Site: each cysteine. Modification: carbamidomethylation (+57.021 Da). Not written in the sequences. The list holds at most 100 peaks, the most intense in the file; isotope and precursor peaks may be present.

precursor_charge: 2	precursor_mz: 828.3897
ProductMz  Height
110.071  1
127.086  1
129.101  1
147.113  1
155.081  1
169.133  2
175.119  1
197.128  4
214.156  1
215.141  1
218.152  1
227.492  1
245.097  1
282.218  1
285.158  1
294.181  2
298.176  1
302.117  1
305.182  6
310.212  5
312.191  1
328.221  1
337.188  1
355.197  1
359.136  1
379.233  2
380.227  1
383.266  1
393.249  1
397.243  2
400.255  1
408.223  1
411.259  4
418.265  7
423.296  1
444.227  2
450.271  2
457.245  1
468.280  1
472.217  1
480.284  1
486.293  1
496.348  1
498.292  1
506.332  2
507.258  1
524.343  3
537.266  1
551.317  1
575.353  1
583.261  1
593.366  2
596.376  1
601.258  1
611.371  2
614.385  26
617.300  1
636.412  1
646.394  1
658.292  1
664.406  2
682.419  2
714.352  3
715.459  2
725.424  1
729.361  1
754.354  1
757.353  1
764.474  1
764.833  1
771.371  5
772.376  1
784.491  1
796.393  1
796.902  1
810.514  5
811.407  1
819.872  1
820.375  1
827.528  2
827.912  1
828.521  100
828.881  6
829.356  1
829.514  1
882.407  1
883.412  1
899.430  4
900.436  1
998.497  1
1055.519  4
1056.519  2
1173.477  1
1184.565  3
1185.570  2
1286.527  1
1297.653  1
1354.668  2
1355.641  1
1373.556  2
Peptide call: GPM[Oxidation]GLEGVQGPP[Oxidation]GSQGR
Certainty: highly likely
PTMs: oxidation on M3 and oxidation on P12; Elemental formula: C67H110N22O25S; Monoisotopic mass: 1654.7733 Da; Matched intensity: 16%; Backbone bonds with an ion: 11 of 16; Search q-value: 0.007; Protein: Collagen type IV alpha 6 chain (COL4A6, F1MJY9); Protein's organism: Bos taurus; Observed mass: 1654.765 Da
Fragment matches:
127.086 → a2
155.081 → b2
175.119 → y1
285.158 → internal-GVQ
302.117 → b3
359.136 → b4
408.223 → b5-CH4SO
444.227 → a5
472.217 → b5
537.266 → b6-CH4SO
583.261 → b6-H2O
601.258 → b6
617.300 → y6
658.292 → b7
714.352 → y7
729.361 → a8
754.354 → y8-NH3
757.353 → b8
771.371 → y8
772.376 → y8 13C
796.393 → precursor-CH4SO(2+)
796.902 → precursor-CH4SO(2+) 13C
819.872 → precursor-NH3(2+)
820.375 → precursor-NH3(2+) 13C
882.407 → y9-NH3
883.412 → y9-NH3 13C
899.430 → y9
900.436 → y9 13C
998.497 → y10
1055.519 → y11
1056.519 → y11 13C
1184.565 → y12
1185.570 → y12 13C
1297.653 → y13
1354.668 → y14

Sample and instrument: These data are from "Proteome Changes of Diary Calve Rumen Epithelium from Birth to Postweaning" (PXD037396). Sample source (organism): Bos taurus. The study follows how the rumen epithelium of dairy calves changes in protein make-up from birth to after weaning. Male Holstein calves were sampled at day 0, 30, 60 and 90 of age, five per age. Their rumen epithelium was profiled by label-free shotgun proteomics. Recorded for this sample: strain: Holstein; material: rumen epithelium. Enzymatic digestion was performed using trypsin. Spectra were acquired by HCD fragmentation; the instrument was Q Exactive HF.